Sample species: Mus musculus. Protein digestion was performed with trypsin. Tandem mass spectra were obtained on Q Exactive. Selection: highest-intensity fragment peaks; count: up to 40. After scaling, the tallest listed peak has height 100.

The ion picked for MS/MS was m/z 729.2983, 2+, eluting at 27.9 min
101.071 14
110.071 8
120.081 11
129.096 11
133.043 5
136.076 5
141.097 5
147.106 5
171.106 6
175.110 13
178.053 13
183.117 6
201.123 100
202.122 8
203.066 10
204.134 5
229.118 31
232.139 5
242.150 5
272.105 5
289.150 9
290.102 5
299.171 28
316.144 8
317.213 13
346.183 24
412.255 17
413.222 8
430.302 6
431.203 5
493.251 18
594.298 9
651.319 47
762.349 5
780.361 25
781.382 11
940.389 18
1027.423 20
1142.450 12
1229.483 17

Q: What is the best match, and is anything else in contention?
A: DLSDSC(+57.02)EGTFGGGR, probability 0.99

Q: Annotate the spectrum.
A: 232.139 (y2 +GR) | 346.183 (y4 +GG) | 493.251 (y5 +F) | 594.298 (y6 +T) | 651.319 (y7 +G) | 780.361 (y8 +E) | 940.389 (y9 +C(+57.02)) | 1027.423 (y10 +S) | 1142.450 (y11 +D) | 1229.483 (y12 +S) | 229.118 (b2 +DL) | 762.349 (y8-H2O) | 201.123 (a2) | 203.066 (int(SD)) | 120.081 (Imm-F) | 133.043 (Imm-C(cam))

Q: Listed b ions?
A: b2.

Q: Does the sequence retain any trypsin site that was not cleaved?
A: The peptide contains none.